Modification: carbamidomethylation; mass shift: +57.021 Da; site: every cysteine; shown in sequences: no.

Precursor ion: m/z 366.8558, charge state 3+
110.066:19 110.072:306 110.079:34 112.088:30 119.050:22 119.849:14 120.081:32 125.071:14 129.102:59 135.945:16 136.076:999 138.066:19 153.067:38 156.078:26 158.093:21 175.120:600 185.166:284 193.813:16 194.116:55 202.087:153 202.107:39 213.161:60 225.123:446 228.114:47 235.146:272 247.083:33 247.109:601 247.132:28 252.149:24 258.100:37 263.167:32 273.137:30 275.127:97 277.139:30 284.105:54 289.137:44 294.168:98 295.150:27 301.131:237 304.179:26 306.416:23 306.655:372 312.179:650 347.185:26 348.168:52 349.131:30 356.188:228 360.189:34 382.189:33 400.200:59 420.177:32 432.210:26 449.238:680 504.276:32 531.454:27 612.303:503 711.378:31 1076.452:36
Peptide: [-17.0265]-QYIVYHHR
Probability: 99%
Molecular formula: C52H71N15O12
Mass error: +4.5 ppm
Share of listed intensity explained: 81%
Bonds covered: 5 of 7
Neutral mass: 1097.546 Da
Order not fixed by the main ion series: Q1-I3
Assigned peaks: 110.072: imm. H | 112.088: imm. R-NH3 | 136.076: imm. Y | 158.093: y1-NH3+ | 175.120: y1+ | 185.166: internal IV-CO | 213.161: internal IV | 225.123: y3++ | 247.109: a2+ | 247.132: internal HH-CO | 273.137: internal YH-CO | 275.127: internal HH | 294.168: y2-H2O+ | 295.150: y2-NH3+ | 301.131: internal YH | 306.655: y4++ | 312.179: y2+ | 356.188: y5++ | 400.200: internal VYH | 432.210: y3-NH3+ | 449.238: y3+ | 612.303: y4+ | 711.378: y5+

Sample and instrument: Derived from Homo sapiens. Peptides were generated by digestion with trypsin. The data were collected using HCD fragmentation.